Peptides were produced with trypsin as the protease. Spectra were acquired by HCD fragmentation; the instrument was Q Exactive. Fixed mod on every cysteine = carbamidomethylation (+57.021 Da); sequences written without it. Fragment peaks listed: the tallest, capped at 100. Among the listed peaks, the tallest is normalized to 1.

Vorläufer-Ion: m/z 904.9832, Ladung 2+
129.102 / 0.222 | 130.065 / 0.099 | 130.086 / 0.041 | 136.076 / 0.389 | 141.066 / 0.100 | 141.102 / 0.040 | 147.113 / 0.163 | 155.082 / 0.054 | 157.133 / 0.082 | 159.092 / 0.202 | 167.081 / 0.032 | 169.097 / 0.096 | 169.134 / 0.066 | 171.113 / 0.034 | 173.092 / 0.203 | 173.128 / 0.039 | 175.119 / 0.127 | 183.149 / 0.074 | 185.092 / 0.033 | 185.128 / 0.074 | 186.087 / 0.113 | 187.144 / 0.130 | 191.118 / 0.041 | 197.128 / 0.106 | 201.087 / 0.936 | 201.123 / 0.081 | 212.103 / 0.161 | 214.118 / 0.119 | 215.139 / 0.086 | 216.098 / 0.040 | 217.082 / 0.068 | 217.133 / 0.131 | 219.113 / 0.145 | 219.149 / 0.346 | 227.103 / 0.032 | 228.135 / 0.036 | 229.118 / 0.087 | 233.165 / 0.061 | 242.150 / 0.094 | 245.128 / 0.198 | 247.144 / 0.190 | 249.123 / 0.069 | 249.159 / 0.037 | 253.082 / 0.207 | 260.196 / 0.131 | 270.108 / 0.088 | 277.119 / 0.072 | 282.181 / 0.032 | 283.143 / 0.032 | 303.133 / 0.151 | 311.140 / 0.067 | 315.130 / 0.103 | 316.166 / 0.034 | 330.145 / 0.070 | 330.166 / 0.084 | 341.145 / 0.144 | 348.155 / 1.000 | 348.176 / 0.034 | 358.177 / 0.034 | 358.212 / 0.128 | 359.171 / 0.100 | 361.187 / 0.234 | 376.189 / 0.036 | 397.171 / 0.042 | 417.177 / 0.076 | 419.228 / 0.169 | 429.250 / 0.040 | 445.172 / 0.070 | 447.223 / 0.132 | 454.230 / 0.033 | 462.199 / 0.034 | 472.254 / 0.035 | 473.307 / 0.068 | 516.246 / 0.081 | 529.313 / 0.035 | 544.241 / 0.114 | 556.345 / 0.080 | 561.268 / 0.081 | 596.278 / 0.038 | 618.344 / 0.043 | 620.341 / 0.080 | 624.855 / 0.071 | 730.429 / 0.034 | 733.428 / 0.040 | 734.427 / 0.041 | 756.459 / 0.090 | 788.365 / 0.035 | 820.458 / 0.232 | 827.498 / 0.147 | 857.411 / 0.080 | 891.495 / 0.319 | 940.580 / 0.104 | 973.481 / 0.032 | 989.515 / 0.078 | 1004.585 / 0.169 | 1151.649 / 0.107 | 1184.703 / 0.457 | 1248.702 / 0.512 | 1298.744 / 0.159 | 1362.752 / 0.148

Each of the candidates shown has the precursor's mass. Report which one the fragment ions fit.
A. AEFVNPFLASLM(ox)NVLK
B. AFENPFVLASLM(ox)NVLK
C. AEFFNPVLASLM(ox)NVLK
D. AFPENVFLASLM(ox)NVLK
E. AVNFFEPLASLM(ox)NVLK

A.

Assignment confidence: 99%
Fragment assignments: 129.102 -> y1-H2O; 130.086 -> y1-NH3; 147.113 -> y1; 173.092 -> a2; 201.087 -> b2; 260.196 -> y2; 330.145 -> b3-H2O; 348.155 -> b3; 358.177 -> int(EFV-H2O); 358.212 -> int(PFL); 359.171 -> int(NPF); 361.187 -> int(FVN); 376.189 -> int(EFV); 419.228 -> a4; 429.250 -> int(PFLA); 447.223 -> b4; 462.199 -> int(SLM(ox)N); 472.254 -> int(NPFL); 473.307 -> y4; 544.241 -> b5-NH3; 556.345 -> y5-CH4SO; 561.268 -> b5; 620.341 -> y5; 624.855 -> y11++; 733.428 -> y6; 756.459 -> y7-CH4SO; 788.365 -> b7-NH3; 820.458 -> y7; 827.498 -> y8-CH4SO; 891.495 -> y8; 940.580 -> y9-CH4SO; 989.515 -> b9; 1004.585 -> y9; 1151.649 -> y10; 1184.703 -> y11-CH4SO; 1248.702 -> y11; 1298.744 -> y12-CH4SO; 1362.752 -> y12